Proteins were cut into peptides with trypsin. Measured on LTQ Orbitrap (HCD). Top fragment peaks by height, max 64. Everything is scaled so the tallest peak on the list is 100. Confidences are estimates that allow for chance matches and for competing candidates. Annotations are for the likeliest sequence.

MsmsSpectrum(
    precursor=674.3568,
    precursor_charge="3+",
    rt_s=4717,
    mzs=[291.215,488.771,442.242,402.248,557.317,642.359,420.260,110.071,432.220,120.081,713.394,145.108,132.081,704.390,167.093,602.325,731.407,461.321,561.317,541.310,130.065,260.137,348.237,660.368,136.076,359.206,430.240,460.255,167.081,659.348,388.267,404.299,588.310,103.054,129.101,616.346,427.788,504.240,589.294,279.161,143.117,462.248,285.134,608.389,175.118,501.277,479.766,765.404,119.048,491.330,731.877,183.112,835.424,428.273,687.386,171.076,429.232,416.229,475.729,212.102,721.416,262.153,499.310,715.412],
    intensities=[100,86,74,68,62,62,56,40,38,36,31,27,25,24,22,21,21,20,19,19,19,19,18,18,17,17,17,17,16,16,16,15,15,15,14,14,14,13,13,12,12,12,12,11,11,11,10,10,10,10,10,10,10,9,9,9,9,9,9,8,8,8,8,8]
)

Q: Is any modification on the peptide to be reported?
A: Yes, it has an iTRAQ 4-plex tag on the N-terminus and an iTRAQ 4-plex tag on K16.

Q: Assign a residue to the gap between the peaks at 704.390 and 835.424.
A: gap=131.034; residue=methionine (M); residue mass=131.040

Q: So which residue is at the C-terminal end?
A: K (lysine).

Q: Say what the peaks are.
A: 291.215 -> y1 +K[+144.1021] | 420.260 -> y2 +E | 557.317 -> y3 +H | 279.161 -> y3²⁺ | 704.390 -> y4 +F | 835.424 -> y5 +M | 475.729 -> y6²⁺ +D | 504.240 -> y7²⁺ +G | 589.294 -> y9²⁺ +GI | 731.877 -> y12²⁺ +TAI | 260.137 -> b1 +[+144.1021]-D | 359.206 -> b2 +V | 460.255 -> b3 +T | 660.368 -> b5 +VT | 731.407 -> b6 +A | 402.248 -> y2-H2O | 442.242 -> b3-H2O | 541.310 -> b4-H2O | 642.359 -> b5-H2O | 713.394 -> b6-H2O | 285.134 -> int(FH) | 110.071 -> immonium H | 120.081 -> immonium F | 145.108 -> tag ion

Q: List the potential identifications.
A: [+144.1021]-DVTVTAIGIGDMFHEK[+144.1021] - 0.99

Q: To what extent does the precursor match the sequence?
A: Calculated m/z 674.3587 implies an error of -2.8 ppm.

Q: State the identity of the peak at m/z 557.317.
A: The peak at m/z 557.317 comes from y3, that is, the last 3 residues (HEK), charge 1+.

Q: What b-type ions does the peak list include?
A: b1, b2, b3, b5 and b6.